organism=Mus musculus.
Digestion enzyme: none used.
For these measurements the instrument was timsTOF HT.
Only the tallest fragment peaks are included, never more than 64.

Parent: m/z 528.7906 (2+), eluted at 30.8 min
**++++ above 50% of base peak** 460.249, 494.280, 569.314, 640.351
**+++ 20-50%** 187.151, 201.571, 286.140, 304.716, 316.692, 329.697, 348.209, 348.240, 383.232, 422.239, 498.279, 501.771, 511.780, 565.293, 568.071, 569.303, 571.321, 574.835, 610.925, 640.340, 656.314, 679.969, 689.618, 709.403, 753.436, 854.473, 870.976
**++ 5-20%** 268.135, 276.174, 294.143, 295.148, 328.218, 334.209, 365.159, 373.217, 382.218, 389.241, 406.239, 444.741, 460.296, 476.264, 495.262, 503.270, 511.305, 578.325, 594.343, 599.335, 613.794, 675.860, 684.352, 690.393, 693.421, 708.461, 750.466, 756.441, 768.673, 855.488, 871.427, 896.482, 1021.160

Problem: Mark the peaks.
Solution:
- 294.14: y2
- 422.24: y3
- 569.30: y4
- 640.34: y5
- 753.44: y6
- 854.47: y7
- 382.22: b7++
- 286.14: b3-H2O
- 373.22: b7-H2O++

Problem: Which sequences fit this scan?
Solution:
1) TTTLAFKFQ, very high, 99%

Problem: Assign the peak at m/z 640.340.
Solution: At m/z 640.340 the ion is y5, which denotes the last 5 residues (AFKFQ), charge 1+.